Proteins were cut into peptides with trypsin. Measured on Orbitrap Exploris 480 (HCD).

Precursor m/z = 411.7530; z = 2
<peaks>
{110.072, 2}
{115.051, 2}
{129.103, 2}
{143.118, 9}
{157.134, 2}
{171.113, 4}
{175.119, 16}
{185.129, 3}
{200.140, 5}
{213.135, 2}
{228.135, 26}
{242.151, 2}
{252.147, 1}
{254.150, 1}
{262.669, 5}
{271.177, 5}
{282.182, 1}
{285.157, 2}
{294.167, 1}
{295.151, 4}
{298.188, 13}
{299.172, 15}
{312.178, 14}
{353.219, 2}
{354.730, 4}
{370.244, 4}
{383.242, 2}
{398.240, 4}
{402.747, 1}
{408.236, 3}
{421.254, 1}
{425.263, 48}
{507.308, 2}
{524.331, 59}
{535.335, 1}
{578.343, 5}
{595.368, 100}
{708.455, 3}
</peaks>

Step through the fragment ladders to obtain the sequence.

The 2+ precursor ion, m/z 411.7530, has neutral mass 821.491 Da.

y-ion ladder, read starting at the C-terminus, from H2O plus a proton (19.018):
y1 175.119: +156.101 = R
y2 312.178: +137.059 = H
y3 425.263: +113.085 = L/I
y4 524.331: +99.068 = V
y5 595.368: +71.037 = A
y6 708.455: +113.087 = L/I
Subtracting the last y ion from MH+: 114.04 = a gap consistent with N, or G + G

In the b series, reading runs from the N-terminus and begins at a proton (1.007):
b 115.051: +114.044 = a gap consistent with N, or G + G
b 228.135: +113.084 = L/I
b 299.172: +71.037 = A
b 398.240: +99.068 = V
(MH+ - H2O) less the final b ion: 406.25 = an unresolved gap

Together the steps give {114.044}LAVLHR, with each open stretch written as its mass. Mass does not tell L from I, so L stands for either.

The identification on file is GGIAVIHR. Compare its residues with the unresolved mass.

114.044 Da is GG, whose residues add up to 114.043.
Calculated mass 821.487 Da; observed 821.491 Da.

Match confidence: very high, 99%
Peaks accounted for:
| m/z | ion |
|---|---|
| 110.072 | imm(H) |
| 115.051 | b2 |
| 143.118 | int. GI-CO |
| 157.134 | int. IA-CO |
| 171.113 | int. GI |
| 175.119 | y1 |
| 185.129 | int. IA |
| 200.140 | a3 |
| 228.135 | b3 |
| 242.151 | int. GIA |
| 262.669 | y4++ |
| 271.177 | a4 |
| 294.167 | y2-H2O |
| 295.151 | y2-NH3 |
| 298.188 | y5++ |
| 299.172 | b4 |
| 312.178 | y2 |
| 354.730 | y6++ |
| 370.244 | a5 |
| 383.242 | y7++ |
| 398.240 | b5 |
| 402.747 | precursor-H2O++ |
| 408.236 | y3-NH3 |
| 421.254 | int. AVIH |
| 425.263 | y3 |
| 507.308 | y4-NH3 |
| 524.331 | y4 |
| 578.343 | y5-NH3 |
| 595.368 | y5 |
| 708.455 | y6 |